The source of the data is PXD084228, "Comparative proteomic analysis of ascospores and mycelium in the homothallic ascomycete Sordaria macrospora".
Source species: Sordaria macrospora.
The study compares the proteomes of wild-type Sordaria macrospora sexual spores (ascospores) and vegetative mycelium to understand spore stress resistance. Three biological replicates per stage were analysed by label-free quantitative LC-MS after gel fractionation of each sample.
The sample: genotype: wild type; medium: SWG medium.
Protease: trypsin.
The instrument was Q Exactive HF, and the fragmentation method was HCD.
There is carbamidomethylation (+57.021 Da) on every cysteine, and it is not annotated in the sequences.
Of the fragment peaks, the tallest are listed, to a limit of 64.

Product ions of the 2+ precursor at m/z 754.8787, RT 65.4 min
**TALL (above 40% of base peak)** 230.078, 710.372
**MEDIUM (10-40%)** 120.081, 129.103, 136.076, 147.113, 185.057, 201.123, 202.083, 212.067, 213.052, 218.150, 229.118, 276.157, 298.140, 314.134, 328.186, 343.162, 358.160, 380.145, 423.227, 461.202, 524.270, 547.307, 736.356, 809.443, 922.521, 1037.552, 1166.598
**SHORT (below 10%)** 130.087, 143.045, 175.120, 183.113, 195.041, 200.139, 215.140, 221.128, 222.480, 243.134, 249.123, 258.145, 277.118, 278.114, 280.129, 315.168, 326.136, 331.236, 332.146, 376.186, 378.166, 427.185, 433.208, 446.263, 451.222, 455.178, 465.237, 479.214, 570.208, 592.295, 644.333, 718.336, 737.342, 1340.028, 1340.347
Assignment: DNLEDLVYTDIAK
How sure: 0.99
Modifications: none; Theoretical neutral mass: 1507.7406 Da; Precursor mass error: +1.5 ppm; Explained intensity: 64%; Protein: Tyrosine--tRNA ligase (SMACR_05150, A0A8S8ZM13); Position in protein: 306-318; Precursor neutral mass: 1507.743 Da; Order not fixed by the main ion series: D1-N2
Annotated peaks: 129.103 y_1-H2O | 130.087 y_1-NH3 | 136.076 imm. Y | 147.113 y_1 | 200.139 y_2-H2O | 201.123 y_2-NH3 | 202.083 a_2 | 212.067 b_2-H2O | 213.052 b_2-NH3 | 215.140 int LE-CO | 218.150 y_2 | 229.118 int DL | 230.078 b_2 | 243.134 int LE | 315.168 a_3 | 326.136 b_3-NH3 | 328.186 int DLV | 331.236 y_3 | 343.162 b_3 | 358.160 int LED | 380.145 int YTD | 446.263 y_4 | 455.178 b_4-NH3 | 479.214 int VYTD | 547.307 y_5 | 570.208 b_5-NH3 | 710.372 y_6 | 809.443 y_7 | 922.521 y_8 | 1037.552 y_9 | 1166.598 y_10